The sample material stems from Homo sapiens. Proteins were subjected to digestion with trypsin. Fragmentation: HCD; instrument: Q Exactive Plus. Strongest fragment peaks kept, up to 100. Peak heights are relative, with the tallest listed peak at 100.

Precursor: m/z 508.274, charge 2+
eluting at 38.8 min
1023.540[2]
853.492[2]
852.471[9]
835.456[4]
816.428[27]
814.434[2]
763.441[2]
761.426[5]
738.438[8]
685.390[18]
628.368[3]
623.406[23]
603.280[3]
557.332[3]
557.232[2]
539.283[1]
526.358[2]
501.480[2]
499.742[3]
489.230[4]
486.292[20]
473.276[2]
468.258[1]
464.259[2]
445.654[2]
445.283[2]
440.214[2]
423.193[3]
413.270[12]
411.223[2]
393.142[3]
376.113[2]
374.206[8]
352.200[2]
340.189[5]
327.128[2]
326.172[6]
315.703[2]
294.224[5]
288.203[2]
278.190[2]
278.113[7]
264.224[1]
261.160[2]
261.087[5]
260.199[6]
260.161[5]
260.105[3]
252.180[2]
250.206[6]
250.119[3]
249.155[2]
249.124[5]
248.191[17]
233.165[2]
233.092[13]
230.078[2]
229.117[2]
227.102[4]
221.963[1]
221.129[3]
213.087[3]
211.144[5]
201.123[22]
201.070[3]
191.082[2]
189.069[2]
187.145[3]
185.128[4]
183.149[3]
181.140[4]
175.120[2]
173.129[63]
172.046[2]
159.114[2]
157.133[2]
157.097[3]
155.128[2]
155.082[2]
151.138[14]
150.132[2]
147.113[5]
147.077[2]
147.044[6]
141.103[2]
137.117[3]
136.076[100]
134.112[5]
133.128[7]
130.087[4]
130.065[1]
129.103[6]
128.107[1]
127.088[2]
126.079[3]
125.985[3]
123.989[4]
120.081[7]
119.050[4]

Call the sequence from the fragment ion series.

Precursor (2+) at m/z 508.274: neutral mass 1014.533 Da.

Start at 19.018 (water plus a proton) and follow the y series from the C-terminus:
y1 151.138: +132.120 = K(+4.03)
y2 250.206: +99.068 = V
y3 413.270: +163.064 = Y
y4 526.358: +113.088 = L/I
y5 623.406: +97.048 = P
y6 738.438: +115.032 = D
y7 852.471: +114.033 = N
Gap between the last y ion and the whole peptide (MH+): 163.07 = Y

From the N-terminus, the b series, with one proton (1.007) as its origin:
b2 278.113: +277.106 = tentatively N + Y, order unknown
b3 393.142: +115.029 = D
b5 603.280: +210.138 = tentatively L/I + P, order unknown
What remains between the final b ion and the whole peptide (MH+, less water)? 394.25 = a stretch that the mass alone does not identify

So the match is YNDPIYVK[+4.0251], and its mass works out to 1014.532 Da. Telling L from I takes more than these masses.

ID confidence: 99%
Annotated peaks:
133.13 y1-H2O
134.11 y1-NH3
136.08 imm Y
151.14 y1
250.12 a2
250.21 y2
260.11 b2-H2O
261.09 b2-NH3
278.11 b2
326.17 DPI internal
327.13 NDP internal
374.21 PIY internal
376.11 b3-NH3
393.14 b3
413.27 y3
440.21 NDPI internal
473.28 PIYV internal
526.36 y4
603.28 b5
623.41 y5
738.44 y6
835.46 y7-NH3
852.47 y7